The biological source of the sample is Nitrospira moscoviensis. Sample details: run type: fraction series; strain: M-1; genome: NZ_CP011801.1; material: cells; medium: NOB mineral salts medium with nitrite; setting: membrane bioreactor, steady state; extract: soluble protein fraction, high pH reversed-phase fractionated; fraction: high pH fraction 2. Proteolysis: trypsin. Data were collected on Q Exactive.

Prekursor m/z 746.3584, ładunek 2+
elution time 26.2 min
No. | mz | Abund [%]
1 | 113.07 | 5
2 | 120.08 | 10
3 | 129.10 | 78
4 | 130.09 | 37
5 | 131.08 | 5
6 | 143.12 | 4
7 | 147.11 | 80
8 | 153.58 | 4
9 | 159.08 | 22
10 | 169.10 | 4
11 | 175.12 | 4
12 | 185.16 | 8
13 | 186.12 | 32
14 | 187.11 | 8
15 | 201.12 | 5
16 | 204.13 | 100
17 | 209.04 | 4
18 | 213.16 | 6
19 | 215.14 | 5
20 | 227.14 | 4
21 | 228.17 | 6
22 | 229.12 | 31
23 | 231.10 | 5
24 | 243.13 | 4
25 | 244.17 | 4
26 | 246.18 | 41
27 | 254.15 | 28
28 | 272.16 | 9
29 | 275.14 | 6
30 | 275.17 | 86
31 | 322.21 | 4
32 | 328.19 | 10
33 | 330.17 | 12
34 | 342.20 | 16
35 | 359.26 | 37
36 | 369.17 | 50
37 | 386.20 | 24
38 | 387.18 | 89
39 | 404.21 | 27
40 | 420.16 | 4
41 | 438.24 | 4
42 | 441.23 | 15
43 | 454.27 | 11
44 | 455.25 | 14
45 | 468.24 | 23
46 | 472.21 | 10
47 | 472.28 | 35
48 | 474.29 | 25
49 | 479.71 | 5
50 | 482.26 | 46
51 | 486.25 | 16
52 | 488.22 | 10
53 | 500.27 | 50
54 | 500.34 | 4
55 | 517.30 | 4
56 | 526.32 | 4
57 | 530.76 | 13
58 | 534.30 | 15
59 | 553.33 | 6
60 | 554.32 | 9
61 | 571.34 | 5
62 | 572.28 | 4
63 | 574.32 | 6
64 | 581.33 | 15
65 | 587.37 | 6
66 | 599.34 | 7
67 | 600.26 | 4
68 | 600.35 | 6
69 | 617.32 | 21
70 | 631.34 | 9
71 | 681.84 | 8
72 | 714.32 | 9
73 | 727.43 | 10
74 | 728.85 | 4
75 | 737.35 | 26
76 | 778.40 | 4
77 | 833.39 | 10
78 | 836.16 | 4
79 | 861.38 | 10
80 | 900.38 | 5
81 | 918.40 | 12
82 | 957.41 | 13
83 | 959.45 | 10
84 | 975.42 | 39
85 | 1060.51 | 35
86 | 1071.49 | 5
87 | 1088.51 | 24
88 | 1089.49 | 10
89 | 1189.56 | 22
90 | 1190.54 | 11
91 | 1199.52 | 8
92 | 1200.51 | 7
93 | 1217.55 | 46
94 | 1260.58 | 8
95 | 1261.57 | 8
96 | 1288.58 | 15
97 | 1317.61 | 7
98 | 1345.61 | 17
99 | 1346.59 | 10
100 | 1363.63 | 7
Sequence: EEGRQNFGGIEAGK
Confidence in the match: very strong, 99%
Not ruled out: none
Chemical formula: C62H98N20O23 | Precursor error: -6.1 ppm | Cleavages seen: 12 of 13 | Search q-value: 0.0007 | Taxon: Nitrospira moscoviensis | Neutral mass: 1490.702 Da | Termini: one end was not made by the enzyme | Stretches of unproven order: G3-R4
Labelled peaks:
120.08 → Imm-F
129.10 → y1-18
130.09 → y1-17
147.11 → y1
186.12 → y2-18
187.11 → y2-17
204.13 → y2
215.14 → int. IE-28
231.10 → a2
243.13 → int. IE
275.17 → y3
386.20 → y4-18
387.18 → y4-17
404.21 → y4
472.21 → b4
479.71 → b9-17^2
488.22 → b9^2
500.27 → y5-17
517.30 → y5
572.28 → a5
574.32 → y6
600.26 → b5
617.32 → y12^2
631.34 → y7
681.84 → y13^2
714.32 → b6
737.35 → parent-18^2
778.40 → y8
833.39 → a7
861.38 → b7
900.38 → b8-18
918.40 → b8
957.41 → b9-18
975.42 → b9
1060.51 → a10
1071.49 → b10-17
1088.51 → b10
1189.56 → a11
1199.52 → b11-18
1200.51 → b11-17
1217.55 → b11
1260.58 → a12
1288.58 → b12
1317.61 → a13
1345.61 → b13